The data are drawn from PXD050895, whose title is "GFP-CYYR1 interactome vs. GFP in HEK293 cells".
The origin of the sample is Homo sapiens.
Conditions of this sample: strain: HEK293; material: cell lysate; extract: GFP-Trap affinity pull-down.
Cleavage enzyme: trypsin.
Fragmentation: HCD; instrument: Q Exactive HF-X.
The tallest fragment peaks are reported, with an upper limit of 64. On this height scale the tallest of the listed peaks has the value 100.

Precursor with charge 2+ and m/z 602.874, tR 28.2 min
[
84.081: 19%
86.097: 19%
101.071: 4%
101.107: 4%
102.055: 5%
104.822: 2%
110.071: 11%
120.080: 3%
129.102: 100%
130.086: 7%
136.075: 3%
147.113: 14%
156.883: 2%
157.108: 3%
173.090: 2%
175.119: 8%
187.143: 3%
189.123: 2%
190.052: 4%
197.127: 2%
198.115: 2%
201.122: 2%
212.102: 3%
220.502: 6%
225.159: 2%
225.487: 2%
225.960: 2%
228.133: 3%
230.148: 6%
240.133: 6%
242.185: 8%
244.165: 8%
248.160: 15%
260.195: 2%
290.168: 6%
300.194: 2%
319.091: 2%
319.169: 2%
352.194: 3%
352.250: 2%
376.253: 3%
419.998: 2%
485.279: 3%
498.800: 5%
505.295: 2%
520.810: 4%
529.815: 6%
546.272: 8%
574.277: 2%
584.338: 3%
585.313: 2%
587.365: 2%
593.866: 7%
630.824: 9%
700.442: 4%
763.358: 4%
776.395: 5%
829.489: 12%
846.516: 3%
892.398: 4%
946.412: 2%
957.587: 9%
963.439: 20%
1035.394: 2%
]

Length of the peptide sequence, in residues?
Number of residues: 10.

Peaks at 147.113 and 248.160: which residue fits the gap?
Taking the difference yields 101.047, in agreement with threonine (T), residue mass 101.048.

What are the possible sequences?
RVAIFIEKTK, 99%

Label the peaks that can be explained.
imm(K-NH3) at 84.081, imm(L/I) at 86.097, imm(K) at 101.107, imm(E) at 102.055, imm(F) at 120.080, y1-H2O at 129.102, y1-NH3 at 130.086, y1 at 147.113, y2-H2O at 230.148, y2 at 248.160, y3 at 376.253, y4 at 505.295, b9-H2O^2+ at 520.810, b9^2+ at 529.815, b5 at 587.365, precursor-H2O^2+ at 593.866, b6 at 700.442, b7 at 829.489, b8 at 957.587

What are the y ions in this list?
y1, y2, y3 and y4.

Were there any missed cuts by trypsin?
Number missed: 2, directly after R1 and K8.

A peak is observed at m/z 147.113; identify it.
m/z 147.113: y1, the last residue (K), charge 1+.